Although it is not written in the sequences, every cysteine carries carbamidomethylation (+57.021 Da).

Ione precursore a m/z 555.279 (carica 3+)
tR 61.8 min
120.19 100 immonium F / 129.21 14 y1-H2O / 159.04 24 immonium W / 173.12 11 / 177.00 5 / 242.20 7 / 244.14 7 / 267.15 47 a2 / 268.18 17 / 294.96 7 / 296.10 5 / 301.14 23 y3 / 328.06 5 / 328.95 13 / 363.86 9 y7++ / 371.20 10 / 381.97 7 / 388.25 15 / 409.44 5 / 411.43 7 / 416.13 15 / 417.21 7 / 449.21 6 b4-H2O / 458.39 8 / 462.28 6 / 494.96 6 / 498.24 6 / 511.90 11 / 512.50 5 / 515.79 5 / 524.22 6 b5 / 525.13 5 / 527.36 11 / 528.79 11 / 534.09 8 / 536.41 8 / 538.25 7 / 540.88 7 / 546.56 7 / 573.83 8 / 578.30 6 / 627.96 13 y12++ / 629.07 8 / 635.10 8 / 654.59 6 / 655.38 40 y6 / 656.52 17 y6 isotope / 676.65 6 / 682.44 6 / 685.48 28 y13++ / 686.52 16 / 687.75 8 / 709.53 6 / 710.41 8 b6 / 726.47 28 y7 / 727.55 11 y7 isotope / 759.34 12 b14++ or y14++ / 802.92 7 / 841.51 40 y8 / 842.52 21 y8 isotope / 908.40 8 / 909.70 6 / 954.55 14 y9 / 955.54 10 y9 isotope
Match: FFDGGWIDAPTRPGK
Estimated confidence: 99%
Modified residues: none; Molecular formula: C78H110N20O21; Calculated monoisotopic mass: 1662.8154 Da; Bonds covered: 8 of 14; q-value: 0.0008; Neutral mass: 1662.815 Da; Residues whose order the peaks leave open: P10-R12, P13-K15

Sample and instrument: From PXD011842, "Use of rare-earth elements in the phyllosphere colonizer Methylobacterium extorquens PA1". The sample derives from Methylorubrum extorquens PA1. Recorded for this sample: strain: PA1; material: bacterial cells. Enzyme used for proteolysis: trypsin. Spectra were acquired by HCD fragmentation; the instrument was Orbitrap Fusion. MS2 resolution: low (0.5 m/z tolerance).